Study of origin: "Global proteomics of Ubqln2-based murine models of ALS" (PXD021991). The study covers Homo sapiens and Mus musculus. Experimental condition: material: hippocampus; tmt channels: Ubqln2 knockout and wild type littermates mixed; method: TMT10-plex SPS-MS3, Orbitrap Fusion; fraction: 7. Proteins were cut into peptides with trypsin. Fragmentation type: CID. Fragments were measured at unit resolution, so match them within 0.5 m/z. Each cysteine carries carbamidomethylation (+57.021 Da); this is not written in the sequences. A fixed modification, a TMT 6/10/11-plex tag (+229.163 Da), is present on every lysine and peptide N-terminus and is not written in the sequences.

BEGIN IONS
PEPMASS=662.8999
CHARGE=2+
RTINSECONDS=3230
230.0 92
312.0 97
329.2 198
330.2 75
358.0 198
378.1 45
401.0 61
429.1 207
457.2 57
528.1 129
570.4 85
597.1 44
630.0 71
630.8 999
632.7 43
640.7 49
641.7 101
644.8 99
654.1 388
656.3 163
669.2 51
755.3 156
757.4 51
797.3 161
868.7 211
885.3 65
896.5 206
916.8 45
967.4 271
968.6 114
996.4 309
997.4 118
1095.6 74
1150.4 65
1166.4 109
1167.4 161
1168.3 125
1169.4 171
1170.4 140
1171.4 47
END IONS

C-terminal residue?
Arginine (R)

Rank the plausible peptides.
1. QAVQVLQPGR - very high, 99%

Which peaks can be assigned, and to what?
mz,ion
312.0,y3-NH3+
329.2,y3+
358.0,b1+
401.0,a2+
429.1,b2+
457.2,y4+
528.1,b3+
570.4,y5+
654.1,precursor-H2O++
656.3,b4+
669.2,y6+
755.3,b5+
797.3,y7+
896.5,y8+
967.4,y9+
968.6,y9+ isotope
996.4,b7+
997.4,b7+ isotope
1150.4,b9+

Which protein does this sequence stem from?
FHF complex subunit HOOK-interacting protein 1B (Fhip1b, Q3U2I3, Mus musculus), residues 880 to 889.

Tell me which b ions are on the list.
b1, b2, b3, b4, b5, b7 and b9.

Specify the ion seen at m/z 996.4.
The signal at m/z 996.4 is annotated b7+: the first 7 residues (QAVQVLQ), charge 1+.

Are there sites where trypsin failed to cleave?
None were missed.